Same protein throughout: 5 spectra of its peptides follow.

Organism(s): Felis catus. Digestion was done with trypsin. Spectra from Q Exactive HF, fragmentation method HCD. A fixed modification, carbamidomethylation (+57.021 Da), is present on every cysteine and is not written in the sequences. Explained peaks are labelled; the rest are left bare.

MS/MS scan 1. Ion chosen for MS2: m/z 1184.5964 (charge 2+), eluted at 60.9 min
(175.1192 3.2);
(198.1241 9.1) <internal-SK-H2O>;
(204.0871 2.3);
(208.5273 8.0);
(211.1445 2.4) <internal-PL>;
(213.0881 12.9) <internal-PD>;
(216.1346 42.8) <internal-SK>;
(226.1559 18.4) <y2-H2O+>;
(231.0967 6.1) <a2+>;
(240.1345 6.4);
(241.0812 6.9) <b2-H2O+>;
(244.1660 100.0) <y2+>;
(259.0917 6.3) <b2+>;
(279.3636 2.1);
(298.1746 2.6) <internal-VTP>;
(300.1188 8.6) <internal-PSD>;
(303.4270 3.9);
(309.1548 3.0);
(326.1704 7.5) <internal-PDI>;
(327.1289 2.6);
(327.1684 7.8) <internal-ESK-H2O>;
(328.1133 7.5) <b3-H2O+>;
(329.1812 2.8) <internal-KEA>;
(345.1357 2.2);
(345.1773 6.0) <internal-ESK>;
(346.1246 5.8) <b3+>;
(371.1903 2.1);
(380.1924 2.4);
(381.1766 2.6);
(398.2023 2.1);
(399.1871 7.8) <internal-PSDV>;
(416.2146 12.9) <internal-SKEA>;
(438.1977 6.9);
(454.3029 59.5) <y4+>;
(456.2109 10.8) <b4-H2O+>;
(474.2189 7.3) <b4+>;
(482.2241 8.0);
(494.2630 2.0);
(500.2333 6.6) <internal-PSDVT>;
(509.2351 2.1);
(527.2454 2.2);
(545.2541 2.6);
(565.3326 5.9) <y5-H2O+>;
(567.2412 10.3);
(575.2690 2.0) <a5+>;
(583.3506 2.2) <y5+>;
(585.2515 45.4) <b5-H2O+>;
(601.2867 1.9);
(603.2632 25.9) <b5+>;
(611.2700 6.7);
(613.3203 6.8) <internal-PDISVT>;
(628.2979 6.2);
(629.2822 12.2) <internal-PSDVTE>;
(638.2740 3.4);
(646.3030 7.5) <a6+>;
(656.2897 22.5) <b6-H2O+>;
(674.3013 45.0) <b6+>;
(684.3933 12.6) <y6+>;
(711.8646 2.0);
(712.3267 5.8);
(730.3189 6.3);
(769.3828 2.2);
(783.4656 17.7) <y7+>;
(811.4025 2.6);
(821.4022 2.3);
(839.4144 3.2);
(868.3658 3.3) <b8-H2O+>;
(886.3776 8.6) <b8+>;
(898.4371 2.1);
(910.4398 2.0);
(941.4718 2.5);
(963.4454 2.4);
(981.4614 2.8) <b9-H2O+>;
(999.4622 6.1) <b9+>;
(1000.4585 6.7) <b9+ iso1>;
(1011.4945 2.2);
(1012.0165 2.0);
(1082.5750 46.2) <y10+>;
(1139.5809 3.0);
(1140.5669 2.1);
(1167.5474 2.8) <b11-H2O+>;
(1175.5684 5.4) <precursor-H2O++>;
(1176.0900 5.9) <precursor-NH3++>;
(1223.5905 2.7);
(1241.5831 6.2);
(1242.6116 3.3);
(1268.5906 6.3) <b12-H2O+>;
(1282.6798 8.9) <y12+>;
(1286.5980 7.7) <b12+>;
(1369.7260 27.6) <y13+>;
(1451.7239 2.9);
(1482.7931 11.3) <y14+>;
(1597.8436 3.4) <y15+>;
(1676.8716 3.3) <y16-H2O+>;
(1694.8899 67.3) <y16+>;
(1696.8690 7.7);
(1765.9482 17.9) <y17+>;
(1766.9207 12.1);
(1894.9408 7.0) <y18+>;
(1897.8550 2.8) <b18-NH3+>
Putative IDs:
#1 EESKEAPDISVTPSDVTEPLPK (0.99)

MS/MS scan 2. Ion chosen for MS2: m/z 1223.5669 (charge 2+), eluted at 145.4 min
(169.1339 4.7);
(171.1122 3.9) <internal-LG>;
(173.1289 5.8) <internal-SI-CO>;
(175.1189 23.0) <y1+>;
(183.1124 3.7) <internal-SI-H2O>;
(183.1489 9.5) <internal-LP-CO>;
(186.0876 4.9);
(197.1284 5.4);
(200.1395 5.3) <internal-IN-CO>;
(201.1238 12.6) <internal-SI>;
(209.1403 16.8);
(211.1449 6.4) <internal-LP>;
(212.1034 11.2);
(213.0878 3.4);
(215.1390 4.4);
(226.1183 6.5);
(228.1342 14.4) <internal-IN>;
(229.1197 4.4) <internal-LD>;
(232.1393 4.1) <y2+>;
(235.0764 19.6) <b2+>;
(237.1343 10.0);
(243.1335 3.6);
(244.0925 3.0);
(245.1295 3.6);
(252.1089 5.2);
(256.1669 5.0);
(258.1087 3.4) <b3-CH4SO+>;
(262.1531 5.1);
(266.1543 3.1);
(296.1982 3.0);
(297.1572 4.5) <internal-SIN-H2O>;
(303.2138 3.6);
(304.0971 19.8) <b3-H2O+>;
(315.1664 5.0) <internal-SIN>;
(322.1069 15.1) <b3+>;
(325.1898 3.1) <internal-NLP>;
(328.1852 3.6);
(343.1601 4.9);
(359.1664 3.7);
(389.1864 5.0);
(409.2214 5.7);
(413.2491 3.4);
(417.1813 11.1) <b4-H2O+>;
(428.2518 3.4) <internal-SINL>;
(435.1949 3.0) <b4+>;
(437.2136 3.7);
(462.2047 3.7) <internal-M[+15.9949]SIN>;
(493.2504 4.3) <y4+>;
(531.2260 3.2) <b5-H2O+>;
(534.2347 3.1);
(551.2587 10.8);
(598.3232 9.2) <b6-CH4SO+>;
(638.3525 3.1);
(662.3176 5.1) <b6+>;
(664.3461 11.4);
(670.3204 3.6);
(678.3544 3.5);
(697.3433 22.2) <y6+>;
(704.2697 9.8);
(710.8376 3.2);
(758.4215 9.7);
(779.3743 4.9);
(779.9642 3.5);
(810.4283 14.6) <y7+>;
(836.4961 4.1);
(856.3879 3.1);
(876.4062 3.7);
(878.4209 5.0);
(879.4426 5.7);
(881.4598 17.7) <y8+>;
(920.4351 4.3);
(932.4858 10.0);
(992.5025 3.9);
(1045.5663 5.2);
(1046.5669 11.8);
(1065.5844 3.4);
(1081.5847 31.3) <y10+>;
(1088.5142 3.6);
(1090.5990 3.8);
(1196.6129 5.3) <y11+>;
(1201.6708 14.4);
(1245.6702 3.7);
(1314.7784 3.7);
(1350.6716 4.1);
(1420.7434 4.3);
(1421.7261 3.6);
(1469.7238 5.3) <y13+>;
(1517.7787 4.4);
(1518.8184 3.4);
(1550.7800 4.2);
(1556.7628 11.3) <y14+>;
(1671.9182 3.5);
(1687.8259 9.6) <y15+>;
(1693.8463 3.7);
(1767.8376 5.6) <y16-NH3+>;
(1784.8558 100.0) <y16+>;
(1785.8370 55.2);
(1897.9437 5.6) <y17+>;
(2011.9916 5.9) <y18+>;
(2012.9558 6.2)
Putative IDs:
#1 SM[+15.9949]SINLPMSCLDSIALGFNFGR (0.99)

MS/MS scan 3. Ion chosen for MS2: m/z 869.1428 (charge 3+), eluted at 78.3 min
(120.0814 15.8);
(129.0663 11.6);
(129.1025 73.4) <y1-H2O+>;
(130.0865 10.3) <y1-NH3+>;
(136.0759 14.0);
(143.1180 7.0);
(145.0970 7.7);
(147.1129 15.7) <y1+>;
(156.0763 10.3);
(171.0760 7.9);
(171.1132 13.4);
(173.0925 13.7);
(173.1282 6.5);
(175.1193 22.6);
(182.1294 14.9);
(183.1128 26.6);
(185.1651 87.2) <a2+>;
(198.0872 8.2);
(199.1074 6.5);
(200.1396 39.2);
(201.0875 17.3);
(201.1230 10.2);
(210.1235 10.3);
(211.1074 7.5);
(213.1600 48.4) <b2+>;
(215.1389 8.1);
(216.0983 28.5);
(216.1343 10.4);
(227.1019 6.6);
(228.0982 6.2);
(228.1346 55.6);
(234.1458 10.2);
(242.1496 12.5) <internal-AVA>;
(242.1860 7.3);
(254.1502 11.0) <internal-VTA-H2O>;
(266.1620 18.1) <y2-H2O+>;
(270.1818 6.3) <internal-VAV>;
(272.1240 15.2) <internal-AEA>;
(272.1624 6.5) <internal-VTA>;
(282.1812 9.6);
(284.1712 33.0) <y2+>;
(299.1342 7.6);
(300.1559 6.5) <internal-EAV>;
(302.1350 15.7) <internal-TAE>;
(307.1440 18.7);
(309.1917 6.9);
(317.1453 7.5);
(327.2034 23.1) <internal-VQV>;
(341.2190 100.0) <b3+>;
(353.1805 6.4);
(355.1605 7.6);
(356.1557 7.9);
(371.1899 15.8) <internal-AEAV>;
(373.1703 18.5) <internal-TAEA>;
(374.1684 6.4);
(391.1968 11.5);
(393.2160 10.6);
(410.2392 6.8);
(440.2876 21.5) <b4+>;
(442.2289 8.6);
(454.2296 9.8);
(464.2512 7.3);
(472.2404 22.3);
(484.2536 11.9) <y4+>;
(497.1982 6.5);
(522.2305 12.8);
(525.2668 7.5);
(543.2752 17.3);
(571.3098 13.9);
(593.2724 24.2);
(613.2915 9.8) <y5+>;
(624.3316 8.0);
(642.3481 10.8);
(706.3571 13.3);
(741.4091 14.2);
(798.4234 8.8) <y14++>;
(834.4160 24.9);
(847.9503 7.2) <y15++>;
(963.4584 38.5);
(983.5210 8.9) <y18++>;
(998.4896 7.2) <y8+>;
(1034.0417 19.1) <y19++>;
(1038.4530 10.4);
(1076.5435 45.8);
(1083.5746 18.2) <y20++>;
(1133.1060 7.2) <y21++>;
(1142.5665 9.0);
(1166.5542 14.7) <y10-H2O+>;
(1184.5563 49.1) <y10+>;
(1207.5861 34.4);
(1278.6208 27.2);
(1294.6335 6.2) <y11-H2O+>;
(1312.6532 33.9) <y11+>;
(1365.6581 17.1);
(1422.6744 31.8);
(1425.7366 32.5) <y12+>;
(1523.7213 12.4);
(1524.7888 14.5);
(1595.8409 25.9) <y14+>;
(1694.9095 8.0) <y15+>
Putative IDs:
#1 IVQVVTAEAVAVLKGEQEKEAEHK (0.99)
Looks chimeric with: TNTGSAMLEQIAMSER, 2+, precursor 869.91. Ions: y1+ 175.1193, b2+ 216.0983, b3+ 317.1453, b4+ 374.1684, y3+ 391.1968, y5+ 593.2724, y6+ 706.3571, y7+ 834.4160, y8+ 963.4584, y9+ 1076.5435, y10+ 1207.5861, y11+ 1278.6208, y12+ 1365.6581, y13+ 1422.6744, y14+ 1523.7213

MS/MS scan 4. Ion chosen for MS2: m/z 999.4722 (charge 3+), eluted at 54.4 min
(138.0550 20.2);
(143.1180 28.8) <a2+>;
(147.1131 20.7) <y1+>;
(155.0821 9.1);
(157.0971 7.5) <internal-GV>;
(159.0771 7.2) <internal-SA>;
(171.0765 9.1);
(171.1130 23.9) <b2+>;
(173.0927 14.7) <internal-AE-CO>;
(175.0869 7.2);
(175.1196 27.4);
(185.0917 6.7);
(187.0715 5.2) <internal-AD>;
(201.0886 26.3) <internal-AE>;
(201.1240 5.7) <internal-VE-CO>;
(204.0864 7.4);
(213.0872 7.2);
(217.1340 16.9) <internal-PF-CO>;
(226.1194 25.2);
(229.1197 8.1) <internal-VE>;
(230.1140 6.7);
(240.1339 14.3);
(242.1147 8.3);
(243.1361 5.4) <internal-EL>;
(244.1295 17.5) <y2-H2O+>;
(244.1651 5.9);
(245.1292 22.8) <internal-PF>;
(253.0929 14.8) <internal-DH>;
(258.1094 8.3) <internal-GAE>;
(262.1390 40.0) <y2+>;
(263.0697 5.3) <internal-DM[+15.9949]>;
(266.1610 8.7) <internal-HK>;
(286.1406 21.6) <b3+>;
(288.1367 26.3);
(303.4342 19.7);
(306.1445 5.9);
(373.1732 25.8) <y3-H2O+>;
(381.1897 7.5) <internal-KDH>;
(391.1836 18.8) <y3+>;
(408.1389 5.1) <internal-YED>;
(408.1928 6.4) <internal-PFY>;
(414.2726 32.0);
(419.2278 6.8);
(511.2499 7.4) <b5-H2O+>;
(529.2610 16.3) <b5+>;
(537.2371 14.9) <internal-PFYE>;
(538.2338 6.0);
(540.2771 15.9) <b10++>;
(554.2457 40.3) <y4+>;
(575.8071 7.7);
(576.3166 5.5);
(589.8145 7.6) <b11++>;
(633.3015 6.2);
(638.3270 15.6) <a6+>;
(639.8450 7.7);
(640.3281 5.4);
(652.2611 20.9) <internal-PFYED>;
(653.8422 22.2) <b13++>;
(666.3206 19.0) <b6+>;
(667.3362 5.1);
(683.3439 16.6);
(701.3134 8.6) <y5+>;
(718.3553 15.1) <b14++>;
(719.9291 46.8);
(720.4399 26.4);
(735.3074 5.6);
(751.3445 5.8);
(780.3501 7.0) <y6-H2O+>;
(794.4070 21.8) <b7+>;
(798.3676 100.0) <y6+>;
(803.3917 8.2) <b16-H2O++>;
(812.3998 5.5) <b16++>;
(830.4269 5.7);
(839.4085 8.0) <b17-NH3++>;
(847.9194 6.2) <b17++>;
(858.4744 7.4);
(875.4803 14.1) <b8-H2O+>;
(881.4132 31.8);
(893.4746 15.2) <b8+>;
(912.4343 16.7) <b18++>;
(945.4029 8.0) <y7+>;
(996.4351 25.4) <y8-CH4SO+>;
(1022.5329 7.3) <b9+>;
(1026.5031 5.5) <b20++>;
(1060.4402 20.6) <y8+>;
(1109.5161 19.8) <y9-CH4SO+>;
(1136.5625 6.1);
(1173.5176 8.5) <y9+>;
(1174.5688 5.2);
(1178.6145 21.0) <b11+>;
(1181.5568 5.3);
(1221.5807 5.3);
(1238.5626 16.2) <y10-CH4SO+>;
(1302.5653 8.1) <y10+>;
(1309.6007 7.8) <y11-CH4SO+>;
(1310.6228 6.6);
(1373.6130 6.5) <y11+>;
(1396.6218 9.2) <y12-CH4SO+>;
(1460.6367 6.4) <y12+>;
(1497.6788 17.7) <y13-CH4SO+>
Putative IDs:
#1 VADKDHKVEGVGAETSAELDM[+15.9949]PFYEDK (0.99)

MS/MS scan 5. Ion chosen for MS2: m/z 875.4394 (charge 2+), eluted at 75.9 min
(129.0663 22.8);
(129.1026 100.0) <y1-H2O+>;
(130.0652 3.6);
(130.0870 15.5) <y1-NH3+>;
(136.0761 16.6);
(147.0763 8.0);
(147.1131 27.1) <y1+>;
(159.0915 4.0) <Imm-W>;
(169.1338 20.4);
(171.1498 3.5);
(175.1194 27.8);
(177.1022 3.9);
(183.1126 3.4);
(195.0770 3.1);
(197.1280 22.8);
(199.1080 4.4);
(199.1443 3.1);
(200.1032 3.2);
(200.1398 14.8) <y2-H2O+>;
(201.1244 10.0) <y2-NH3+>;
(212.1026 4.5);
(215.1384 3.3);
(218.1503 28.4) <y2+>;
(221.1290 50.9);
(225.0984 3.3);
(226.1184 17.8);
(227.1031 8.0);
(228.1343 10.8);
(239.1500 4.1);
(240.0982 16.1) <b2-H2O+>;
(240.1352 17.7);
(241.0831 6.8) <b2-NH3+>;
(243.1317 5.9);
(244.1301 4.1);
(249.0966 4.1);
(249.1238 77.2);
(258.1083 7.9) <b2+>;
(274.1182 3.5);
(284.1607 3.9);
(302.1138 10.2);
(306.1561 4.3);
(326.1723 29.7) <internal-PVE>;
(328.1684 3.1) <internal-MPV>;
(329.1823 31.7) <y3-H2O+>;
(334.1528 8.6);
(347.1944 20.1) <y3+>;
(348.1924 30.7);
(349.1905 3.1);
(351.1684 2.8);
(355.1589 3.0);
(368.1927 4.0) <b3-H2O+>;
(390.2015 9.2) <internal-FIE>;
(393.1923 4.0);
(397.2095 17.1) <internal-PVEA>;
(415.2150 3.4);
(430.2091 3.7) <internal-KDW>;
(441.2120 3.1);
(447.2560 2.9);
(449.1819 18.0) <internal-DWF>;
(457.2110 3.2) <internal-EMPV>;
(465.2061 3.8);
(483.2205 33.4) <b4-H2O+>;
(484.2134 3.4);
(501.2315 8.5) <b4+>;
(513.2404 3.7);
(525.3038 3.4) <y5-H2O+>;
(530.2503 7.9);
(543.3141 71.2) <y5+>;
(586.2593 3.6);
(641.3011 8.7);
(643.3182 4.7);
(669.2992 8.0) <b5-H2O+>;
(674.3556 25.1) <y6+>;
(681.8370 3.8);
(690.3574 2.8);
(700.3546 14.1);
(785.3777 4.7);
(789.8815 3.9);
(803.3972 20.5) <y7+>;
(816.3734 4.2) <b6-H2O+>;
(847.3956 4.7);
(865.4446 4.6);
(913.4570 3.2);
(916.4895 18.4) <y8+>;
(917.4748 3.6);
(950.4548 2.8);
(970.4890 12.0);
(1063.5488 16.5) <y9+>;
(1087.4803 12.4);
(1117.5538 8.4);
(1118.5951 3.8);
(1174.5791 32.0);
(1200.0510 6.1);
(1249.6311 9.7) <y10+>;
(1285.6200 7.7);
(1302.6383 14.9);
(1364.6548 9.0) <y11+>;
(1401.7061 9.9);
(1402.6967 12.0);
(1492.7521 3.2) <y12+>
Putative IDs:
#1 EQKDWFIEMPVEAK (0.99)

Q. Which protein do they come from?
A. Microtubule-associated protein (MAP2, A0ABI7YUH5).